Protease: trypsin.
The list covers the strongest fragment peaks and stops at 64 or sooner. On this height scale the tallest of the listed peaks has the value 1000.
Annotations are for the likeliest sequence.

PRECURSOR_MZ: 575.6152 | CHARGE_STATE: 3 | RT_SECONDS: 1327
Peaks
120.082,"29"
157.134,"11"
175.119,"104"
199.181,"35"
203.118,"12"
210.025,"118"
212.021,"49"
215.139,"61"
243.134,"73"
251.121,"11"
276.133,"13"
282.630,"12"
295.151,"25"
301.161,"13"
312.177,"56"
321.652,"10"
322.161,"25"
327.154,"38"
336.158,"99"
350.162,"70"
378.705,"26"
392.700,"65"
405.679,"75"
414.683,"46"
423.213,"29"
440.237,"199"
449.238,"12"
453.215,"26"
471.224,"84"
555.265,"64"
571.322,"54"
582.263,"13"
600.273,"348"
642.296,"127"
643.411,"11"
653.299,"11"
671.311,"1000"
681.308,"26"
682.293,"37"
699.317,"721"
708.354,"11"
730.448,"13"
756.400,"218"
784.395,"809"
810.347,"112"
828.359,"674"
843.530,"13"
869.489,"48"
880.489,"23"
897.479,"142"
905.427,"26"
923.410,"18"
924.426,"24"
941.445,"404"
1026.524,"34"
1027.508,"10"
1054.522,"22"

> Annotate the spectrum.
y1: 175.119
int. LE-CO: 215.139
int. LE: 243.134
y2-NH3: 295.151
y2: 312.177
y5^2+: 321.652
y6^2+: 350.162
y7-H2O^2+: 405.679
y7^2+: 414.683
y3-NH3: 423.213
y3: 440.237
y8^2+: 471.224
y4: 555.265
y5: 642.296
y6-H2O: 681.308
y6-NH3: 682.293
y6: 699.317
y7-H2O: 810.347
y7: 828.359
b9: 897.479
y8-NH3: 924.426
y8: 941.445
y9: 1054.522

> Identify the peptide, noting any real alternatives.
GQSPSDVILEGSDQHR, probability 0.90

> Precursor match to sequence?
Compared with the calculated m/z (575.6115), the error amounts to +6.5 ppm.

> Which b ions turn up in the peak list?
b9.

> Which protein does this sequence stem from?
Isoleucine--tRNA ligase (ileS, P56456, Helicobacter pylori), residues 560 to 575.